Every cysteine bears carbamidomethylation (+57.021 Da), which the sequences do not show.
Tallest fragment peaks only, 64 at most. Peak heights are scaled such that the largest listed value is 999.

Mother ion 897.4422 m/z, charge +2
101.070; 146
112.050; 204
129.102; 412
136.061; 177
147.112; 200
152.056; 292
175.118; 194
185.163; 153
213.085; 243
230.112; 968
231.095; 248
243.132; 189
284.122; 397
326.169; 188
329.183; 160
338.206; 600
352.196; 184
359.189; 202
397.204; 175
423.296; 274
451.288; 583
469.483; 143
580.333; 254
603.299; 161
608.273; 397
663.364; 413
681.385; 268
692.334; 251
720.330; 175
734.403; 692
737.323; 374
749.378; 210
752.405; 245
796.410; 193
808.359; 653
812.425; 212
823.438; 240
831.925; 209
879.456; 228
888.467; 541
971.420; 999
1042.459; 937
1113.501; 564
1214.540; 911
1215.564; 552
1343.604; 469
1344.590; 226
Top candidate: [Gln->pyro-Glu]-QLLLETAAYAESSVCR (99%)
Modified residues: cyclisation to pyroglutamate on the N-terminus; Formula: C77H124N20O27S; Calculated mass: 1792.8666 Da; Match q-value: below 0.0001; Observed mass: 1792.870 Da
Ions assigned: 101.070 Imm-Q, 175.118 y1, 213.085 internal ET-H2O, 231.095 internal ET, 243.132 internal LE, 338.206 b3, 423.296 a4, 451.288 b4, 580.333 b5, 608.273 y5, 663.364 b6-H2O, 681.385 b6, 720.330 y13-NH3²⁺, 734.403 b7-H2O, 737.323 y6, 752.405 b7, 808.359 y7, 971.420 y8, 1042.459 y9, 1113.501 y10, 1214.540 y11, 1343.604 y12

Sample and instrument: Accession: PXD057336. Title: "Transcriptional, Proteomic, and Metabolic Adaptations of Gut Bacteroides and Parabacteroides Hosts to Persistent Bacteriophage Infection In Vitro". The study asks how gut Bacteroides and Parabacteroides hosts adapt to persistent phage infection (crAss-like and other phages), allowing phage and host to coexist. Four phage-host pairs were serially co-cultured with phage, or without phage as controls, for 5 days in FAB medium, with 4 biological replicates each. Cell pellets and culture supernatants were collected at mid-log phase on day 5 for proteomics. Digestion was done with trypsin. For these measurements the instrument was Orbitrap Exploris 480 and fragmentation was done by HCD.